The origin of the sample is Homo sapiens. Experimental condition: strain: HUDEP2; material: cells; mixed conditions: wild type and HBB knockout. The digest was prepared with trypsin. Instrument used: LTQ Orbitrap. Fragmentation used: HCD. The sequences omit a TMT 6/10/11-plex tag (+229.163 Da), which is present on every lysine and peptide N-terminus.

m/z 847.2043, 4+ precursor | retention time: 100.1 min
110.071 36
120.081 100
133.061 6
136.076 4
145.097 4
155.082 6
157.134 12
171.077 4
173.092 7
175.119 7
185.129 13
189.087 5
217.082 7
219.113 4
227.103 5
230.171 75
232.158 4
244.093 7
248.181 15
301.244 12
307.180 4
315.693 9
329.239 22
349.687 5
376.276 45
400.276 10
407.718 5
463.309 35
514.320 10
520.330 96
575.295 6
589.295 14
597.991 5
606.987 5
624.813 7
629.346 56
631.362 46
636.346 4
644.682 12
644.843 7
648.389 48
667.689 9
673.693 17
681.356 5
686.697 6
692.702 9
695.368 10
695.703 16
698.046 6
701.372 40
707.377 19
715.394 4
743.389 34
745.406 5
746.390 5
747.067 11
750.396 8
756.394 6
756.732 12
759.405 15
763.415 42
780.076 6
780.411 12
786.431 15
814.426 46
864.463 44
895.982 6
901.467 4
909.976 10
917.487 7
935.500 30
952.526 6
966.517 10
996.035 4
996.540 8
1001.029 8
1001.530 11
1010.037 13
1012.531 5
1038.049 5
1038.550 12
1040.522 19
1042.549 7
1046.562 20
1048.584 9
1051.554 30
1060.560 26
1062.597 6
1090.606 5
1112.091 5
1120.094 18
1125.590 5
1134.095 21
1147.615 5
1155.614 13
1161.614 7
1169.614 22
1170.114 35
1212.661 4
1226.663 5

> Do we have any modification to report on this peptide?
No, none to report.

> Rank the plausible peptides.
VANDNAPEHALRPGFLSTFALATDQGSK
Estimated confidence: 0.99
Lower-ranked matches: n/a

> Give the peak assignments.
376.276 y1 | 463.309 y2 | 232.158 y2²⁺ | 520.330 y3 | 648.389 y4 | 763.415 y5 | 864.463 y6 | 935.500 y7 | 1048.584 y8 | 329.239 b1 | 400.276 b2 | 514.320 b3 | 629.346 b4 | 743.389 b5 | 814.426 b6 | 1040.522 b8 | 589.295 b9²⁺ | 624.813 b10²⁺ | 681.356 b11²⁺ | 759.405 b12²⁺ | 909.976 b15²⁺ | 606.987 b15³⁺ | 966.517 b16²⁺ | 644.682 b16³⁺ | 1010.037 b17²⁺ | 673.693 b17³⁺ | 1060.560 b18²⁺ | 707.377 b18³⁺ | 1134.095 b19²⁺ | 756.394 b19³⁺ | 1169.614 b20²⁺ | 780.076 b20³⁺ | 631.362 y4-NH3 | 315.693 y4-H2O²⁺ | 745.406 y5-H2O | 746.390 y5-NH3 | 917.487 y7-H2O | 750.396 b12-H2O²⁺ | 901.467 b15-NH3²⁺ | 1001.029 b17-H2O²⁺ | 1001.530 b17-NH3²⁺ | 1051.554 b18-H2O²⁺ | 1125.590 b19-NH3²⁺ | 301.244 a1 | 715.394 a5 | 786.431 a6 | 1012.531 a8 | 145.097 int. AT-CO | 155.082 int. PG | 157.134 int. AL-CO | 171.077 int. ST-H2O | 173.092 int. AT | 185.129 int. AL | 189.087 int. ST | 217.082 int. TD | 219.113 int. FA | 227.103 int. PE | 244.093 int. DQ | 110.071 imm(H) | 120.081 imm(F) | 230.171 tag ion | 756.732 b19³⁺ iso1 | 780.411 b20³⁺ iso1 | 1170.114 b20²⁺ iso1